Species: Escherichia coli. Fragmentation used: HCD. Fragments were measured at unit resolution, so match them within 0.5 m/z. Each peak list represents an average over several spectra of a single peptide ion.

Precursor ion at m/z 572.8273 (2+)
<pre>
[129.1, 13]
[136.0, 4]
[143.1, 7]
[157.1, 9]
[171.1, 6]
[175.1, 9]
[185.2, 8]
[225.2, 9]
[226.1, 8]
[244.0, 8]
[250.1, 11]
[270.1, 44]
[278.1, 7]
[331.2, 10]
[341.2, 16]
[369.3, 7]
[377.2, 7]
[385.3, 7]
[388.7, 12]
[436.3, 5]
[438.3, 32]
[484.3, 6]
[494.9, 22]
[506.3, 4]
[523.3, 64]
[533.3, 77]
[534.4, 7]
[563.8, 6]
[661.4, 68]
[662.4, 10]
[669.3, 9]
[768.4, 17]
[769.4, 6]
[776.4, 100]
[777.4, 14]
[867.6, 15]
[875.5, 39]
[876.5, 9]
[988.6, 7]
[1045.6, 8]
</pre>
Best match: VGLVDKPNFR (99%)
Modified residues: none
Molecular formula: C52H85N15O14
Theoretical neutral mass: 1143.6400 Da
Explained intensity: 82%
Cleavages seen: 8 of 9
Protein: Undecaprenyl-phosphate alpha-N-acetylglucosaminyl 1-phosphate transferase (wecA, P0AC78)
Location: 31-40
Protein's organism: Escherichia coli
Assigned peaks:
<pre>
[129.1, 13] = a2
[136.0, 4] = ?
[143.1, 7] = ?
[157.1, 9] = b2
[171.1, 6] = ?
[175.1, 9] = y1
[185.2, 8] = ?
[225.2, 9] = ?
[226.1, 8] = ?
[244.0, 8] = ?
[250.1, 11] = ?
[270.1, 44] = b3
[278.1, 7] = ?
[331.2, 10] = y5²⁺
[341.2, 16] = a4
[369.3, 7] = b4
[377.2, 7] = ?
[385.3, 7] = ?
[388.7, 12] = y6²⁺
[436.3, 5] = y3
[438.3, 32] = y7²⁺
[484.3, 6] = b5
[494.9, 22] = y8²⁺
[506.3, 4] = ?
[523.3, 64] = y9²⁺
[533.3, 77] = y4
[534.4, 7] = y4 isotope
[563.8, 6] = precursor-H2O²⁺
[661.4, 68] = y5
[662.4, 10] = y5 isotope
[669.3, 9] = ?
[768.4, 17] = ?
[769.4, 6] = ?
[776.4, 100] = y6
[777.4, 14] = y6 isotope
[867.6, 15] = ?
[875.5, 39] = y7
[876.5, 9] = y7 isotope
[988.6, 7] = y8
[1045.6, 8] = y9
</pre>